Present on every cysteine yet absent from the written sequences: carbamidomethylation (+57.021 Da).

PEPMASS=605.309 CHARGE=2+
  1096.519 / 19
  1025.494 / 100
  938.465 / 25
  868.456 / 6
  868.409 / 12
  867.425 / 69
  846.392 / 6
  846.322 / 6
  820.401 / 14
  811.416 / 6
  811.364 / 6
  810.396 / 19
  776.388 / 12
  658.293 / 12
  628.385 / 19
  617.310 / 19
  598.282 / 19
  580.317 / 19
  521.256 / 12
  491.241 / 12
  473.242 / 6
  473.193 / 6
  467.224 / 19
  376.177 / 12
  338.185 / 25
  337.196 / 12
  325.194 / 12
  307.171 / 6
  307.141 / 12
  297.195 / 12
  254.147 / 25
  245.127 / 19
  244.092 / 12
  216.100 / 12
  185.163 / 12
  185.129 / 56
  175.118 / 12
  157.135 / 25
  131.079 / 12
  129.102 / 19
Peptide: LASAGETIEYR (very high, 99%)
Molecular formula: C52H84N14O19
Monoisotopic mass: 1208.6037 Da
Explained intensity: 57%
Bonds covered: 9 of 10
Taxon: Cicer arietinum
Precursor neutral mass: 1208.603 Da
Order not fixed by the main ion series: E6-T7
Fragment annotation:
mz,ion
175.118,y1
338.185,y2
467.224,y3
580.317,y4
810.396,y6
867.425,y7
938.465,y8
1025.494,y9
1096.519,y10
185.129,b2
254.147,b3-H2O
157.135,a2
216.100,int. SAG

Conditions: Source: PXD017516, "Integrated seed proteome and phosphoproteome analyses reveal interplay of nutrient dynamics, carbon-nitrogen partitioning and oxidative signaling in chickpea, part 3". Organism(s): Cicer arietinum. Protease: trypsin. The data come from TripleTOF 6600.